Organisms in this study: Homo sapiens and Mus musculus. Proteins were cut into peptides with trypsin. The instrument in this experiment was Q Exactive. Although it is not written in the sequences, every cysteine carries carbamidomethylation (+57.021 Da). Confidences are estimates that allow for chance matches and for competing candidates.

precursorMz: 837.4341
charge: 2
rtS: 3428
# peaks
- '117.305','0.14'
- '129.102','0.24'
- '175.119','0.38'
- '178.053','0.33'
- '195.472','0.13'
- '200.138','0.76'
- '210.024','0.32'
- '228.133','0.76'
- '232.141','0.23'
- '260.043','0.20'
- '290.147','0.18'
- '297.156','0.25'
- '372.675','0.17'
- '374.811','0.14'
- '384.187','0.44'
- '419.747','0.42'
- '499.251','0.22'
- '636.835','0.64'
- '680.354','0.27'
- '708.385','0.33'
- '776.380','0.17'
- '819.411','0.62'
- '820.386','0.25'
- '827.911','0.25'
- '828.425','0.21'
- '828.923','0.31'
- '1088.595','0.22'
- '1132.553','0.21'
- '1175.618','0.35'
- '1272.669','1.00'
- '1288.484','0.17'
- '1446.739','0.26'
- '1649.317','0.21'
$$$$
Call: NLSSPSSYPPAVNKGR
Chance of being right: 0.99
Mods: none; Precursor error: +0.2 ppm; Bonds covered: 8 of 15; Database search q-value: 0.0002; Protein: Isoform 2 of NADH dehydrogenase [ubiquinone] flavoprotein 3, mitochondrial (NDUFV3, P56181-2); Protein positions: 79-94; Precursor neutral mass: 1672.854 Da; Residues whose order the peaks leave open: N1-L2, S7-Y8, P9-K14
Ions assigned:
175.12 y1
200.14 a2
228.13 b2
232.14 y2
297.16 b3-18
384.19 b4-18
419.75 y8^2
499.25 b5
636.84 y12^2
680.35 y13^2
828.43 precursor-18^2
828.92 precursor-17^2
1088.60 y10
1175.62 y11
1272.67 y12
1446.74 y14